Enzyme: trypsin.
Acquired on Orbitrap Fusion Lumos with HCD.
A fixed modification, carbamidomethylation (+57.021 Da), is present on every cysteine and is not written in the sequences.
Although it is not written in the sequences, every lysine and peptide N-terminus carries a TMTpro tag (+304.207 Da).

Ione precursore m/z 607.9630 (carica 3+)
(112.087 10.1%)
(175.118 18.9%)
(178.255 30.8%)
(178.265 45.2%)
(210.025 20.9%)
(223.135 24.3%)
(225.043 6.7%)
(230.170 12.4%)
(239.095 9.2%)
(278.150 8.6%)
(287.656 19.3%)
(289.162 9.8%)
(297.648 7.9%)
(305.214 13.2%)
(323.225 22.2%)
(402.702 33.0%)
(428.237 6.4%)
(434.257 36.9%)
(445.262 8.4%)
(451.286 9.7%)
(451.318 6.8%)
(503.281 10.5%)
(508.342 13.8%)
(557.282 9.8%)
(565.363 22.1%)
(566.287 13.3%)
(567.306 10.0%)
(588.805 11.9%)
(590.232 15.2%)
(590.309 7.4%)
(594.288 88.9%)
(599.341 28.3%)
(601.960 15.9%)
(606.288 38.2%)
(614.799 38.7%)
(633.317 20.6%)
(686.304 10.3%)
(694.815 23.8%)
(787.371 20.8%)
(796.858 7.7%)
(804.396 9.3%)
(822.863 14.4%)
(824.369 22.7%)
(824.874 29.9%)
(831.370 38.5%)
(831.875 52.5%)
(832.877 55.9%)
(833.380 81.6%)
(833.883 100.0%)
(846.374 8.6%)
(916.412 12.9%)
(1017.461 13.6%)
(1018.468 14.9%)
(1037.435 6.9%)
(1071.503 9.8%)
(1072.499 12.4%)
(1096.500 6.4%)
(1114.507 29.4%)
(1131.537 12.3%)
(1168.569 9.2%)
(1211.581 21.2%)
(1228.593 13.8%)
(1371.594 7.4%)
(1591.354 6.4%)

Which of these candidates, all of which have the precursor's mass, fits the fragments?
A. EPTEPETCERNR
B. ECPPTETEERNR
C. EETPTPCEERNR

The answer is B.

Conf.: confident
Peaks accounted for: [(175.118, "y1"), (289.162, "y2"), (445.262, "y3"), (223.135, "y3++"), (287.656, "y4++"), (804.396, "y6"), (402.702, "y6++"), (1131.537, "y9"), (1228.593, "y10"), (614.799, "y10++"), (694.815, "y11++"), (434.257, "b1"), (594.288, "b2"), (428.237, "y3-NH3"), (557.282, "y4-NH3"), (787.371, "y6-NH3"), (916.412, "y7-NH3"), (1017.461, "y8-NH3"), (1114.507, "y9-NH3"), (606.288, "y10-NH3++"), (1371.594, "y11-NH3"), (686.304, "y11-NH3++"), (566.287, "a2"), (601.960, "p-H2O+++"), (112.087, "immonium R-NH3"), (305.214, "cleaved tag"), (1018.468, "y8-NH3 M+1")]